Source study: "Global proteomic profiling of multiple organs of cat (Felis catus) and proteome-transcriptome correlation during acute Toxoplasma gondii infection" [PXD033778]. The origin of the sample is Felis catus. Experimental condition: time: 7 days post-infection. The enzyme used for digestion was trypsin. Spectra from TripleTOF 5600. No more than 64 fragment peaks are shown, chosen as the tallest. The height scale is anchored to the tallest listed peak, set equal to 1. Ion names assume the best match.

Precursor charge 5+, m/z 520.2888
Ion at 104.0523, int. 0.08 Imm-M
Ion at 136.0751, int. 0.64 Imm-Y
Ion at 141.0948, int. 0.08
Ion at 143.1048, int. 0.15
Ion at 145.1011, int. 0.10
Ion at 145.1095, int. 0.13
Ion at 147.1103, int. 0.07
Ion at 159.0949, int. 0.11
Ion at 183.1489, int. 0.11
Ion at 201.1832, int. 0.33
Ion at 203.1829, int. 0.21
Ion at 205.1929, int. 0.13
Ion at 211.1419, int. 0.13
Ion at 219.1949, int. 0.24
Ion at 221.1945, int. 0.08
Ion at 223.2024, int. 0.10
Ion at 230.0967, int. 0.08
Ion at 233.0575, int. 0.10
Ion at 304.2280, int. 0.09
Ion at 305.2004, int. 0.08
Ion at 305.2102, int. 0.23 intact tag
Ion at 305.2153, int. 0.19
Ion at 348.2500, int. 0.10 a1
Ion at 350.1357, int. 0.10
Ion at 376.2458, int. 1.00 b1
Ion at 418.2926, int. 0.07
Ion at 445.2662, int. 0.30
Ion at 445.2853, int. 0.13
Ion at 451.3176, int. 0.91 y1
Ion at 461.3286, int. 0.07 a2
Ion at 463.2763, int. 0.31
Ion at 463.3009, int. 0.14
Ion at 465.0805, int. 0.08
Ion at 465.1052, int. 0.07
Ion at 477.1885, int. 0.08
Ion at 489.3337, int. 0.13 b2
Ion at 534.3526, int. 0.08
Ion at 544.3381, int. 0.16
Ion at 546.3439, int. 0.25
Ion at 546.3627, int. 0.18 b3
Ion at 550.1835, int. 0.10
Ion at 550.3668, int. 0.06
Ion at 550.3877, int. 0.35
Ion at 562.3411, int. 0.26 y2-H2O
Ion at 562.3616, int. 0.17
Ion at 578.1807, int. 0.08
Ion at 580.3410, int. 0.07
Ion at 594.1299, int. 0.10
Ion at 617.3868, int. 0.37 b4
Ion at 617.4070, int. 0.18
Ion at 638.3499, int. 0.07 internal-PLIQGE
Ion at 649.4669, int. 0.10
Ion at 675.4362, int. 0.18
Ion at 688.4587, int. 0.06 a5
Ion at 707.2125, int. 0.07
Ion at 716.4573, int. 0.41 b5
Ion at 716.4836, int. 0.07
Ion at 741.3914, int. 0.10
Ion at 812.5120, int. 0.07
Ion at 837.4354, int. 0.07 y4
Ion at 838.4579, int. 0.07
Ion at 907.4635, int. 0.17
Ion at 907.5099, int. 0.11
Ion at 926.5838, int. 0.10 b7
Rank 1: [+304.2054]-AIGAVPLIQGEYMIPC[+57.0215]EK[+304.2054]
Match probability: 90%
Competing matches: none
Modifications: an iTRAQ 8-plex tag on the N-terminus, carbamidomethylation on C16 and an iTRAQ 8-plex tag on K18 | Calculated monoisotopic mass: 2596.4218 Da | Matched intensity: 42% | Backbone bonds with an ion: 8 of 17 | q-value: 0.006 | Residues the ladder does not order: P6-L7, I8-I14, P15-E17